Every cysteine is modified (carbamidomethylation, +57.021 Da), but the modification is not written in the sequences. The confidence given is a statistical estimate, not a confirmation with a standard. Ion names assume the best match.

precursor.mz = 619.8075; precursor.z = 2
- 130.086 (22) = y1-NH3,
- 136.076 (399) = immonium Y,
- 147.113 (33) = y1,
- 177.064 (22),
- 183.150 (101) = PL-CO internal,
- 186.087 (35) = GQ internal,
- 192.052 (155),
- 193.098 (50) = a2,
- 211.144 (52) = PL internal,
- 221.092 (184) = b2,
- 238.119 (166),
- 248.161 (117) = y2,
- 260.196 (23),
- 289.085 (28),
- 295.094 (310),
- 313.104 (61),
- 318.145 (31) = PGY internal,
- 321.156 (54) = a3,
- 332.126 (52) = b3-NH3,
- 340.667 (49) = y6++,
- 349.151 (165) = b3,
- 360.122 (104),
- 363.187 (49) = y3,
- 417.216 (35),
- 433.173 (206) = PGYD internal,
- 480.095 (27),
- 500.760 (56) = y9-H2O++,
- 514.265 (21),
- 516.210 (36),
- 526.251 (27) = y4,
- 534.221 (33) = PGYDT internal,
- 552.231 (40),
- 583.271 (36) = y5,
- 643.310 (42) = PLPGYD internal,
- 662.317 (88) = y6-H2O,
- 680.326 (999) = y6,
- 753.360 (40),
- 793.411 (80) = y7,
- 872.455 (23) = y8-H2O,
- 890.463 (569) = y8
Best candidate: YGQPLPGYDTK [99%]
Mods: none
Calculated monoisotopic mass: 1237.5979 Da
Error: +2.1 ppm
Explained intensity: 77%
Backbone bonds with an ion: 9 of 10
Protein match: Insulin-like growth factor-binding protein 3 (Igfbp3, P47878)
Organism: Mus musculus
Residues the ladder does not order: Y1-G2

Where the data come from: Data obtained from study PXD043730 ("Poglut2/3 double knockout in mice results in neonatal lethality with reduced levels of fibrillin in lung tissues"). Organism: Mus musculus. Enzymatic digestion was performed using trypsin. The instrument was Q Exactive, and the fragmentation method was HCD.